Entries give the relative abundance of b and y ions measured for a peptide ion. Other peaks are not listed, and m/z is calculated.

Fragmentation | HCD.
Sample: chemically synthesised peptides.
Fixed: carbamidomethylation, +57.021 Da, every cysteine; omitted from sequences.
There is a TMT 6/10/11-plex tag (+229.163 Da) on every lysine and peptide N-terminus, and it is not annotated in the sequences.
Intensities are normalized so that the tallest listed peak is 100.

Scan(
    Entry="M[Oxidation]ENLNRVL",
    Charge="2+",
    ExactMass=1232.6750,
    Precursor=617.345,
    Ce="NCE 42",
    ions=[(132.102,10,"y(1)"),(231.170,34,"y(2)"),(377.206,15,"b(1)"),(387.271,15,"y(3)"),(501.314,27,"y(4)"),(502.263,12,"b(6)++"),(614.398,27,"y(5)"),(620.291,37,"b(3)"),(728.441,85,"y(6)"),(733.375,17,"b(4)"),(857.484,100,"y(7)")]
)

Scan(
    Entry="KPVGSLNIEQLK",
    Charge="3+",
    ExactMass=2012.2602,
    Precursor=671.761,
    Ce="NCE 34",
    ions=[(294.218,13,"b(1)++"),(309.213,1,"y(3)++"),(342.744,1,"b(2)++"),(376.276,38,"y(1)"),(392.278,7,"b(3)++"),(420.789,5,"b(4)++"),(464.305,22,"b(5)++"),(489.360,27,"y(2)"),(520.847,26,"b(6)++"),(577.869,100,"b(7)++"),(587.428,16,"b(1)"),(617.418,28,"y(3)"),(634.411,35,"b(8)++"),(698.932,34,"b(9)++"),(713.927,3,"y(11)++"),(746.461,33,"y(4)"),(762.961,15,"b(10)++"),(783.549,1,"b(3)"),(819.503,4,"b(11)++"),(859.545,7,"y(5)"),(927.603,3,"b(5)"),(973.588,6,"y(6)"),(1040.687,2,"b(6)"),(1086.672,1,"y(7)"),(1154.730,3,"b(7)"),(1230.725,1,"y(9)"),(1267.814,1,"b(8)"),(1426.847,2,"y(11)")]
)

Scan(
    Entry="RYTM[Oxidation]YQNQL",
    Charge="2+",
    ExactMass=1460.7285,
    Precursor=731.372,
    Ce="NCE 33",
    ions=[(132.102,1,"y(1)"),(260.160,11,"y(2)"),(374.203,18,"y(3)"),(386.271,11,"b(1)"),(399.212,5,"b(4)++"),(480.744,8,"b(5)++"),(502.262,5,"y(4)"),(544.773,31,"b(6)++"),(549.335,5,"b(2)"),(601.795,64,"b(7)++"),(650.382,9,"b(3)"),(665.325,7,"y(5)"),(665.824,100,"b(8)++"),(797.418,8,"b(4)"),(960.481,9,"b(5)"),(1088.540,18,"b(6)"),(1202.583,16,"b(7)")]
)

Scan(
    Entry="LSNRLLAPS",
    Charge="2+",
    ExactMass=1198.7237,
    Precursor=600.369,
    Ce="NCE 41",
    ions=[(106.050,2,"y(1)"),(203.103,100,"y(2)"),(274.140,11,"y(3)"),(343.254,31,"b(1)"),(350.719,59,"b(4)++"),(407.261,16,"b(5)++"),(430.286,17,"b(2)"),(463.803,34,"b(6)++"),(499.321,20,"b(7)++"),(544.329,19,"b(3)"),(547.848,7,"b(8)++"),(656.409,12,"y(6)"),(700.430,10,"b(4)"),(770.452,11,"y(7)"),(813.514,12,"b(5)"),(857.484,25,"y(8)"),(926.598,12,"b(6)"),(997.636,12,"b(7)")]
)

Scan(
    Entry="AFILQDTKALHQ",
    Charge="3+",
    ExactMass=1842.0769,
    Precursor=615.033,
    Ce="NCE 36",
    ions=[(147.076,21,"y(1)"),(284.135,57,"y(2)"),(301.207,11,"b(1)"),(397.219,5,"y(3)"),(413.261,1,"y(5)++"),(448.276,21,"b(2)"),(463.785,8,"y(6)++"),(468.257,4,"y(4)"),(521.298,2,"y(7)++"),(561.360,51,"b(3)"),(585.327,1,"y(8)++"),(641.869,1,"y(9)++"),(674.444,33,"b(4)"),(688.421,46,"b(8)++"),(698.411,1,"y(10)++"),(723.940,100,"b(9)++"),(780.482,72,"b(10)++"),(802.502,6,"b(5)"),(825.514,2,"y(5)"),(849.011,4,"b(11)++"),(917.529,14,"b(6)"),(926.562,2,"y(6)"),(1018.577,1,"b(7)"),(1041.589,3,"y(7)"),(1169.648,2,"y(8)")]
)

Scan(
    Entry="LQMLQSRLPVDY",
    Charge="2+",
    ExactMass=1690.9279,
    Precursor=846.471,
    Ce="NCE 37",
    ions=[(182.081,2,"y(1)"),(297.108,4,"y(2)"),(343.254,30,"b(1)"),(396.177,1,"y(3)"),(471.313,31,"b(2)"),(493.229,11,"y(4)"),(543.818,42,"b(7)++"),(600.360,9,"b(8)++"),(602.353,30,"b(3)"),(606.313,4,"y(5)"),(648.887,10,"b(9)++"),(698.421,13,"b(10)++"),(715.437,31,"b(4)"),(755.934,100,"b(11)++"),(762.414,4,"y(6)"),(843.496,21,"b(5)"),(849.446,7,"y(7)"),(930.528,9,"b(6)"),(977.505,7,"y(8)"),(1086.629,4,"b(7)"),(1090.589,11,"y(9)"),(1199.713,2,"b(8)"),(1221.630,14,"y(10)"),(1349.688,24,"y(11)")]
)

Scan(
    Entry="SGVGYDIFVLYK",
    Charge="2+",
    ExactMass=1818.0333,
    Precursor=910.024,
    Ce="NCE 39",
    ions=[(317.202,15,"b(1)"),(374.224,23,"b(2)"),(376.276,41,"y(1)"),(473.292,23,"b(3)"),(530.314,18,"b(4)"),(539.339,42,"y(2)"),(652.423,39,"y(3)"),(693.377,12,"b(5)"),(751.492,17,"y(4)"),(808.404,100,"b(6)"),(898.560,18,"y(5)"),(921.488,38,"b(7)"),(1011.644,16,"y(6)"),(1068.556,40,"b(8)"),(1126.671,6,"y(7)"),(1167.625,29,"b(9)"),(1280.709,15,"b(10)"),(1289.734,2,"y(8)"),(1346.756,8,"y(9)"),(1443.772,5,"b(11)"),(1445.824,2,"y(10)"),(1502.846,3,"y(11)")]
)